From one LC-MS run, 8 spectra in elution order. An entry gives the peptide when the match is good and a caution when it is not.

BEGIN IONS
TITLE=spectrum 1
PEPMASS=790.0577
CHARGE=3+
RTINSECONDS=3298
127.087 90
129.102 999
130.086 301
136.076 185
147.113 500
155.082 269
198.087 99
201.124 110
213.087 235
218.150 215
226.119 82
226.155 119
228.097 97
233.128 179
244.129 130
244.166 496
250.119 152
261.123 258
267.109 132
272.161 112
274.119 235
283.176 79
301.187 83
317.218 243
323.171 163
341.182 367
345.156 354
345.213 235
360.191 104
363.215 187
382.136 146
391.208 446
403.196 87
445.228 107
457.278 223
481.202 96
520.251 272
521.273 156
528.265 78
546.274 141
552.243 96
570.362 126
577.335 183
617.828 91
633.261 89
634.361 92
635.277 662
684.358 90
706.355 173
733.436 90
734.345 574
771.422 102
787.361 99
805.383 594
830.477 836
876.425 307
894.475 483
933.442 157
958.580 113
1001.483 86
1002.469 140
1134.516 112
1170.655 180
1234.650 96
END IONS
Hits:
1. (+26.02)-AGVHEDVAAGSNPDKPYLGM(+15.99)GLK, 0.90
PTMs: an acetaldehyde adduct on the N-terminus and oxidation on M20
Precursor error: -0.7 ppm
Share of listed intensity explained: 72%
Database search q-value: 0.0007
Species: Treponema denticola
Precursor neutral mass: 2367.151 Da
Interpreted peaks: 127.087 -> a2, 129.102 -> y1-H2O, 130.086 -> y1-NH3, 136.076 -> imm(Y), 147.113 -> y1, 155.082 -> b2, 213.087 -> int PD, 226.155 -> a3, 233.128 -> int PY-CO, 244.129 -> int DK, 261.123 -> int PY, 267.109 -> int HE, 317.218 -> y3, 341.182 -> int PDK, 363.215 -> a4, 382.136 -> int HED, 391.208 -> b4, 403.196 -> b8^2+, 457.278 -> y5-CH4SO, 481.202 -> int VHED, 520.251 -> b5, 521.273 -> y5, 570.362 -> y6-CH4SO, 617.828 -> y11^2+, 634.361 -> y6, 635.277 -> b6, 706.355 -> a7, 734.345 -> b7, 805.383 -> b8, 830.477 -> y8-CH4SO, 876.425 -> b9, 894.475 -> y8, 933.442 -> b10, 1002.469 -> b11-H2O, 1134.516 -> b12, 1170.655 -> y11-CH4SO, 1234.650 -> y11

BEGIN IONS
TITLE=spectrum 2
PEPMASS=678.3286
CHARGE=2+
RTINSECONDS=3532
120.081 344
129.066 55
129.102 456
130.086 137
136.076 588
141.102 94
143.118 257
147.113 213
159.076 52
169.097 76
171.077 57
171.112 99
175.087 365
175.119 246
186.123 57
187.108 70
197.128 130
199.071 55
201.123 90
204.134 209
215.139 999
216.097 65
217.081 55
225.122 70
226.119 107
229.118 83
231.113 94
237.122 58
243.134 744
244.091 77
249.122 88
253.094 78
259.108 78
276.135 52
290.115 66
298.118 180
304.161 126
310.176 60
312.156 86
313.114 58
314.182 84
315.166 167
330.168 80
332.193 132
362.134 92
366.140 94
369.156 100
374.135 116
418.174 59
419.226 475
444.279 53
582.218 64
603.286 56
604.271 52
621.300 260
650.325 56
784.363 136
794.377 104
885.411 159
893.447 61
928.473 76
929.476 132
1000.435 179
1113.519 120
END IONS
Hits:
1. IEIDTYW(+15.99)SQGK, 0.90
PTMs: oxidation on W7
Precursor error: +1.6 ppm
Share of listed intensity explained: 62%
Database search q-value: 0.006
Species: Treponema denticola
Precursor neutral mass: 1354.643 Da
Interpreted peaks: 129.102 -> y1-H2O, 130.086 -> y1-NH3, 136.076 -> imm(Y), 147.113 -> y1, 186.123 -> y2-H2O, 187.108 -> y2-NH3, 199.071 -> int DT-H2O, 201.123 -> int ID-CO, 204.134 -> y2, 215.139 -> a2, 216.097 -> int SQ, 217.081 -> int DT, 225.122 -> b2-H2O, 229.118 -> int ID, 243.134 -> b2, 290.115 -> int W(+15.99)S, 312.156 -> int IDT-H2O, 314.182 -> y3-H2O, 315.166 -> y3-NH3, 330.168 -> int IDT, 332.193 -> y3, 418.174 -> int W(+15.99)SQ, 419.226 -> y4, 582.218 -> int DTYW(+15.99), 603.286 -> y5-H2O, 604.271 -> y5-NH3, 621.300 -> y5, 784.363 -> y6, 885.411 -> y7, 1000.435 -> y8, 1113.519 -> y9

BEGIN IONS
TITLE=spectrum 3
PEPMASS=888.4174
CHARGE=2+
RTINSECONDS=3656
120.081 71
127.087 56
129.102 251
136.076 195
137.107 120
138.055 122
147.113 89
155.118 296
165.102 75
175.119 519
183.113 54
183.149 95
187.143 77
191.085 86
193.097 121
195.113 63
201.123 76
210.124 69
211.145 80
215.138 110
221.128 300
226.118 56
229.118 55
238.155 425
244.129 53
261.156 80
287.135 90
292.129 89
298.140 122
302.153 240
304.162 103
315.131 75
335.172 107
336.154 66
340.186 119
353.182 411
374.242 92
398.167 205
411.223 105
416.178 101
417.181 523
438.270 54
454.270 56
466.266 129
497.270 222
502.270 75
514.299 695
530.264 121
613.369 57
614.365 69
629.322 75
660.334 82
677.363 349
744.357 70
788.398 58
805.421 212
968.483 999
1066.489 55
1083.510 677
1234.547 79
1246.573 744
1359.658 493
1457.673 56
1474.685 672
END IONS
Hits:
1. (+42.01)-MKDLYDYQYPIER, 0.80
2. MK(+42.01)DLYDYQYPIER, 0.05
Species: Treponema denticola
Precursor neutral mass: 1774.820 Da
Interpreted peaks (best match): 136.076 -> imm(Y), 175.119 -> y1, 183.149 -> int PI-CO, 201.123 -> int DL-CO, 211.145 -> int PI, 229.118 -> int DL, 244.129 -> int KD, 287.135 -> y2-NH3, 292.129 -> int YQ, 302.153 -> b2, 304.162 -> y2, 340.186 -> int PIE, 417.181 -> b3, 497.270 -> y4-NH3, 502.270 -> a4, 514.299 -> y4, 530.264 -> b4, 660.334 -> y5-NH3, 677.363 -> y5, 788.398 -> y6-NH3, 805.421 -> y6, 968.483 -> y7, 1066.489 -> y8-NH3, 1083.510 -> y8, 1246.573 -> y9, 1359.658 -> y10, 1474.685 -> y11

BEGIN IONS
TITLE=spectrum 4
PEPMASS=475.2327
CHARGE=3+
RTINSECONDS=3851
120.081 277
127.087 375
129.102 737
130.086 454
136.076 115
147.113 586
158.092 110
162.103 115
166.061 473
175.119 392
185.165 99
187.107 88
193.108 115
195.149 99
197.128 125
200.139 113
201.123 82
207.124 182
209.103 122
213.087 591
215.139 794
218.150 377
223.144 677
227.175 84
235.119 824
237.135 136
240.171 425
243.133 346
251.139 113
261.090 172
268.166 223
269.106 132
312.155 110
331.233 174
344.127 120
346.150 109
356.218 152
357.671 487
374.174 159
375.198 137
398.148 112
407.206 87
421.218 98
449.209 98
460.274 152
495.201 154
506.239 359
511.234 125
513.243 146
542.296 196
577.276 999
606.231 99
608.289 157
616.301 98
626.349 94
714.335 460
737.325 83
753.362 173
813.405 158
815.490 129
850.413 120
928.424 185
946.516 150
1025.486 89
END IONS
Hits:
1. (+26.02)-QLMPDVHAMAER, 0.85
2. none of these, 0.15
PTMs: an acetaldehyde adduct on the N-terminus
Precursor error: +1.0 ppm
Share of listed intensity explained: 32%
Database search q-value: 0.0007
Species: Treponema denticola
Precursor neutral mass: 1422.676 Da
Interpreted peaks: 127.087 -> a1, 158.092 -> y1-NH3, 175.119 -> y1, 240.171 -> a2, 251.139 -> b2-NH3, 268.166 -> b2, 312.155 -> int PDV, 344.127 -> int MPD, 357.671 -> y6^2+, 375.198 -> y3, 407.206 -> y7^2+, 506.239 -> y4, 513.243 -> y9^2+, 577.276 -> y5, 714.335 -> y6, 813.405 -> y7, 928.424 -> y8, 1025.486 -> y9

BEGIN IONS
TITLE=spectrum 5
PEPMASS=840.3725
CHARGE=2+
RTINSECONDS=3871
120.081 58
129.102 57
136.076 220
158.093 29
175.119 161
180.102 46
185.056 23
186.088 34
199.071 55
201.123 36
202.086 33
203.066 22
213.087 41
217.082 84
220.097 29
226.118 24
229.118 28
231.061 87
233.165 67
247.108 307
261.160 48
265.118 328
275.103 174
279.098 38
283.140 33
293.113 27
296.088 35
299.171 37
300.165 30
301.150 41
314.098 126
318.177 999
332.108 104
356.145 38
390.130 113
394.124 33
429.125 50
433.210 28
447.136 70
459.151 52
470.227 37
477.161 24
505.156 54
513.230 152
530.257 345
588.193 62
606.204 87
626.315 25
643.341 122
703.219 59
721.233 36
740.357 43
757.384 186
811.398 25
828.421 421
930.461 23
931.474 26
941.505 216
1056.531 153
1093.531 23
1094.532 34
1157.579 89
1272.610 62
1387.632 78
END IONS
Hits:
1. EYDDTDIANLPDE(+14.02)R, 0.90
PTMs: methylation on E13
Precursor error: -1.1 ppm
Share of listed intensity explained: 81%
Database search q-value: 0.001
Species: Treponema denticola
Precursor neutral mass: 1678.730 Da
Interpreted peaks: 136.076 -> imm(Y), 158.093 -> y1-NH3, 175.119 -> y1, 186.088 -> int AN, 199.071 -> int DT-H2O, 201.123 -> int DI-CO, 203.066 -> int DD-CO, 213.087 -> int PD, 217.082 -> int DT, 229.118 -> int DI, 231.061 -> int DD, 265.118 -> a2, 275.103 -> b2-H2O, 279.098 -> int YD, 293.113 -> b2, 299.171 -> int IAN, 300.165 -> y2-H2O, 301.150 -> y2-NH3, 314.098 -> int DDT-H2O, 318.177 -> y2, 332.108 -> int DDT, 356.145 -> int PDE(+14.02), 390.130 -> b3-H2O, 394.124 -> int YDD, 447.136 -> int DDTD, 505.156 -> b4-H2O, 513.230 -> y4-NH3, 530.257 -> y4, 606.204 -> b5-H2O, 626.315 -> y5-NH3, 643.341 -> y5, 721.233 -> b6-H2O, 740.357 -> y6-NH3, 757.384 -> y6, 811.398 -> y7-NH3, 828.421 -> y7, 941.505 -> y8, 1056.531 -> y9, 1157.579 -> y10, 1272.610 -> y11, 1387.632 -> y12

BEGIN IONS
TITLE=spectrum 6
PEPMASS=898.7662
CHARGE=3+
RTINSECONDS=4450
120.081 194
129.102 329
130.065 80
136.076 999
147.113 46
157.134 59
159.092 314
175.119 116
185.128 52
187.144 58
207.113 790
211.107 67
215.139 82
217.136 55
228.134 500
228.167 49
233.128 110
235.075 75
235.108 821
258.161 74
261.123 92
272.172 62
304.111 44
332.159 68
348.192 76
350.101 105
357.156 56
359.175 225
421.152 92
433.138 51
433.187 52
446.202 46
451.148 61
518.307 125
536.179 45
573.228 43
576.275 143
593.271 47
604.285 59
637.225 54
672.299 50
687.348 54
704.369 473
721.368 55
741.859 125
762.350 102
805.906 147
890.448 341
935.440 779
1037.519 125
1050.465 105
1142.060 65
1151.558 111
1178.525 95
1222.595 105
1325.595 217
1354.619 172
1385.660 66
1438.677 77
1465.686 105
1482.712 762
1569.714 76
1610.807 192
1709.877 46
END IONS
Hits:
1. YALTDSM(+15.99)WVKPYANFWGETNRK with an M+1 precursor, 0.85
2. YALTDSMW(+15.99)VKPYANFWGETNRK with an M+1 precursor, 0.15
PTMs: oxidation on M7
Share of listed intensity explained: 68%
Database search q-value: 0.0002
Species: Treponema denticola
Precursor neutral mass: 2693.277 Da (M+1 peak)
Interpreted peaks (best match): 120.081 -> imm(F), 129.102 -> y1-H2O, 136.076 -> imm(Y), 147.113 -> y1, 157.134 -> int AL-CO, 159.092 -> imm(W), 185.128 -> int AL, 187.144 -> int LT-CO, 207.113 -> a2, 215.139 -> int LT, 233.128 -> int PY-CO, 235.075 -> int SM(+15.99), 235.108 -> b2, 261.123 -> int PY, 304.111 -> int TDS, 332.159 -> int PYA, 348.192 -> b3, 350.101 -> int DSM(+15.99), 421.152 -> int SM(+15.99)W, 433.187 -> int M(+15.99)WV, 446.202 -> int PYAN, 451.148 -> int TDSM(+15.99), 518.307 -> y4, 536.179 -> int DSM(+15.99)W, 593.271 -> int PYANF, 687.348 -> y6-NH3, 704.369 -> y6, 741.859 -> y12^2+, 805.906 -> y13^2+, 890.448 -> y7, 1037.519 -> y8, 1151.558 -> y9, 1222.595 -> y10, 1385.660 -> y11, 1465.686 -> y12-NH3, 1482.712 -> y12, 1610.807 -> y13, 1709.877 -> y14

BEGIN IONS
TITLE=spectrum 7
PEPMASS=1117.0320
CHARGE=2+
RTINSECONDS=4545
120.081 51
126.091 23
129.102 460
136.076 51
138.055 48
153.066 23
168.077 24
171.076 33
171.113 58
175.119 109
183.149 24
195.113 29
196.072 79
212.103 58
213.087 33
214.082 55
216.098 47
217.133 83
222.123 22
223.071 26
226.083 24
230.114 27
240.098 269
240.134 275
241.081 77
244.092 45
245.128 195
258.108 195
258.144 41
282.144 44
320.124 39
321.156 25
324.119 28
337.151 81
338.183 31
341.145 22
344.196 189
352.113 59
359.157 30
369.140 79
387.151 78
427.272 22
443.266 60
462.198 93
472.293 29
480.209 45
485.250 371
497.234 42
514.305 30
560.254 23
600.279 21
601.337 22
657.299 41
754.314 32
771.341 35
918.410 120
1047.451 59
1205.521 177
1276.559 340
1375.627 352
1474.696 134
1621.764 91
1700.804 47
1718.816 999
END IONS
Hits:
1. (+42.01)-TNEKPFVVASAEFNGDFYR, 0.90
PTMs: acetylation on the N-terminus
Precursor error: +0.3 ppm
Share of listed intensity explained: 80%
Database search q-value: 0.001
Species: Treponema denticola
Precursor neutral mass: 2232.049 Da
Interpreted peaks: 120.081 -> imm(F), 136.076 -> imm(Y), 171.113 -> int VA, 175.119 -> y1, 216.098 -> int NE-CO, 217.133 -> int PF-CO, 226.083 -> int NE-H2O, 230.114 -> a2, 240.098 -> b2-H2O, 240.134 -> int EK-H2O, 241.081 -> b2-NH3, 244.092 -> int NE, 245.128 -> int PF, 258.108 -> b2, 258.144 -> int EK, 320.124 -> int GDF, 321.156 -> y2-NH3, 338.183 -> y2, 344.196 -> int PFV, 359.157 -> a3, 369.140 -> b3-H2O, 387.151 -> b3, 443.266 -> int PFVV, 462.198 -> int AEFN, 472.293 -> int KPFV, 485.250 -> y3, 497.234 -> b4-H2O, 514.305 -> int PFVVA, 600.279 -> y4, 601.337 -> int PFVVAS, 657.299 -> y5, 754.314 -> y6-NH3, 771.341 -> y6, 918.410 -> y7, 1047.451 -> y8, 1205.521 -> y10, 1276.559 -> y11, 1375.627 -> y12, 1474.696 -> y13, 1621.764 -> y14, 1700.804 -> y15-H2O, 1718.816 -> y15

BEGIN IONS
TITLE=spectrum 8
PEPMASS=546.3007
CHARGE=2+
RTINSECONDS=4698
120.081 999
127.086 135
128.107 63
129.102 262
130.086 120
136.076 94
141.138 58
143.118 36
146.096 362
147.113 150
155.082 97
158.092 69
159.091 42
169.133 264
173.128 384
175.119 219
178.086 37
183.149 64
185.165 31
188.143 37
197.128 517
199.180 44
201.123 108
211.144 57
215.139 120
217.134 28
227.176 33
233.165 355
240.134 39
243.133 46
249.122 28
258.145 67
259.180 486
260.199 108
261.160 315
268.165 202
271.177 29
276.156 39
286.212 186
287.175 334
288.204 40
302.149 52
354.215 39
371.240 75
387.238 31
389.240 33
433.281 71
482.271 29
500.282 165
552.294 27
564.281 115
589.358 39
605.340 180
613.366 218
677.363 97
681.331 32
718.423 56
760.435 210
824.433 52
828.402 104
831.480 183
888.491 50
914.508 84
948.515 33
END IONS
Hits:
1. (+26.02)-IGAFIEM(+15.99)LR, 0.85
2. none of these, 0.15
PTMs: an acetaldehyde adduct on the N-terminus and oxidation on M7
Precursor error: +2.1 ppm
Share of listed intensity explained: 38%
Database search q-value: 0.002
Species: Treponema denticola
Precursor neutral mass: 1090.587 Da
Interpreted peaks: 120.081 -> imm(F), 158.092 -> y1-NH3, 169.133 -> a2, 175.119 -> y1, 197.128 -> b2, 268.165 -> b3, 271.177 -> y2-NH3, 288.204 -> y2, 371.240 -> y3-CH4SO, 500.282 -> y4-CH4SO, 564.281 -> y4, 613.366 -> y5-CH4SO, 677.363 -> y5, 760.435 -> y6-CH4SO, 824.433 -> y6, 888.491 -> y8-CH4SO

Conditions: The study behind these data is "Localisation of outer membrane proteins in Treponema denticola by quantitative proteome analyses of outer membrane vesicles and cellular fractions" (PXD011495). The sample derives from Treponema denticola ATCC 35405. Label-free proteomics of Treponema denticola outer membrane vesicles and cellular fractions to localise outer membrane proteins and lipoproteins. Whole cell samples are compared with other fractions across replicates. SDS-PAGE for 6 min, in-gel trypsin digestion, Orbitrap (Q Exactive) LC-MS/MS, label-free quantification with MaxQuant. Conditions of this sample: strain: ATCC 35405. Proteolysis: trypsin. MS instrument: Q Exactive.